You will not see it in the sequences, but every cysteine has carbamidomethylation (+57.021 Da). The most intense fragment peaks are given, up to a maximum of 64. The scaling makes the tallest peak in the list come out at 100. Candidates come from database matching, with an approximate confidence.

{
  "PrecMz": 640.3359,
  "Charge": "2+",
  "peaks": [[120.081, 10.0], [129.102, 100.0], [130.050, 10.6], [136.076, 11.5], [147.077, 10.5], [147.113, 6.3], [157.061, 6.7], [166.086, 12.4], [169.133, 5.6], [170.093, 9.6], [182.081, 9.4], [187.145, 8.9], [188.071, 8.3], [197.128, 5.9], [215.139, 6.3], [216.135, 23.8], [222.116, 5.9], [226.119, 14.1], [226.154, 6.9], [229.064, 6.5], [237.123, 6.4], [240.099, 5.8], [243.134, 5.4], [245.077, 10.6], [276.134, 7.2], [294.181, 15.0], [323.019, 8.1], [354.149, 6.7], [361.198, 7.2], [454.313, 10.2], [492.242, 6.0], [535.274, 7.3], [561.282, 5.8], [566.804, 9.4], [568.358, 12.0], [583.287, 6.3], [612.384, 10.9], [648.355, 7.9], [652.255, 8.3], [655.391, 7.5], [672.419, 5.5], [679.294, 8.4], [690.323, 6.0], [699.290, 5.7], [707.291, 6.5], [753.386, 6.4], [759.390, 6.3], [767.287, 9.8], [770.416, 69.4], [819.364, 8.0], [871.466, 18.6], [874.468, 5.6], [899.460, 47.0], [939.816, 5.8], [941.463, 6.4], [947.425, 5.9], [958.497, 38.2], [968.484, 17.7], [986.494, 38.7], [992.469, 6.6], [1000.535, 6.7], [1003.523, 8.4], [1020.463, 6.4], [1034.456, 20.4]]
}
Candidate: RIALNSDESKF
Reliability: confident
Alternative assignments: none found
Chemical formula: C55H90N16O19
Calculated monoisotopic mass: 1278.6568 Da
Backbone bonds with an ion: 7 of 10
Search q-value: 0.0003
Stretches of unproven order: R1-L4
What each peak is: {"120.081": "imm. F", "166.086": "y1", "294.181": "y2", "454.313": "b4", "492.242": "y4-18", "568.358": "b5", "655.391": "b6", "753.386": "b7-17", "770.416": "b7", "871.466": "a8", "899.460": "b8", "958.497": "a9", "968.484": "b9-18", "986.494": "b9", "992.469": "y9-18"}

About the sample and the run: Material from Caenorhabditis elegans was analysed. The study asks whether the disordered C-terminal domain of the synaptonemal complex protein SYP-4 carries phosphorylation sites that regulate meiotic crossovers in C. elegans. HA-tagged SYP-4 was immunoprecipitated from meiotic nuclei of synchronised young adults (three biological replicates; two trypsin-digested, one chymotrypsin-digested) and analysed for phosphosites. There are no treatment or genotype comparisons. Conditions of this sample: strain: syp-4::ha(ie29); gfp::cosa-1(meIs8); genotype: HA-tagged SYP-4, GFP-tagged COSA-1; material: meiotic nuclei from germline; time: young adult (48 hours after L1); medium: peptone-enriched nematode growth medium with E. coli OP50; treatment: bait: anti-HA antibody (SYP-4::HA); extract: anti-HA immunoprecipitation, in-gel digestion. Peptides were produced with chymotrypsin as the protease.